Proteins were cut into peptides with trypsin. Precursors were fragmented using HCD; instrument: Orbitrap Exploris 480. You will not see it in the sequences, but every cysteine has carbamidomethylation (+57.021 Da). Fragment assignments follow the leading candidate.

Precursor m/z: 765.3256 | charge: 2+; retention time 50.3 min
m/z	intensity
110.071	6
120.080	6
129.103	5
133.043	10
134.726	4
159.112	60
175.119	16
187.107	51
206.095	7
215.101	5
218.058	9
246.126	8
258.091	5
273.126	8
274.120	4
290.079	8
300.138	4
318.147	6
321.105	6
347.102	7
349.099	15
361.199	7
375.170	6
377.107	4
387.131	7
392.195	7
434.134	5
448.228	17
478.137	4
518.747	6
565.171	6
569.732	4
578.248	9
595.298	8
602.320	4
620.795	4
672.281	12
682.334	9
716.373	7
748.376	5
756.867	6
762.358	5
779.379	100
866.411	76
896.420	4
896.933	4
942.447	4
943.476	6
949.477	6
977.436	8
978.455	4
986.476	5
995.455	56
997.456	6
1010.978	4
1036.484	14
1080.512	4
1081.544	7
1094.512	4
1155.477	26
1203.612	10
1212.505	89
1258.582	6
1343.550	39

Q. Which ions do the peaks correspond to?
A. 175.119 (y1+); 361.199 (y2+); 448.228 (y3+); 595.298 (y4+); 682.334 (y5+); 779.379 (y6+); 866.411 (y7+); 995.455 (y8+); 1155.477 (y9+); 578.248 (y9++); 1212.505 (y10+); 1343.550 (y11+); 672.281 (y11++); 187.107 (b2+); 318.147 (b3+); 375.170 (b4+); 762.358 (y6-NH3+); 977.436 (y8-H2O+); 569.732 (y9-NH3++); 300.138 (b3-H2O+); 159.112 (a2+); 218.058 (internal GC); 274.120 (internal SW); 290.079 (internal CE); 347.102 (internal GCE); 349.099 (internal MGC); 434.134 (internal GCES); 120.080 (immonium F); 133.043 (immonium C(cam))

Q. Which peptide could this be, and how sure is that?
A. {"SVMGCESPSFSWR": 0.99}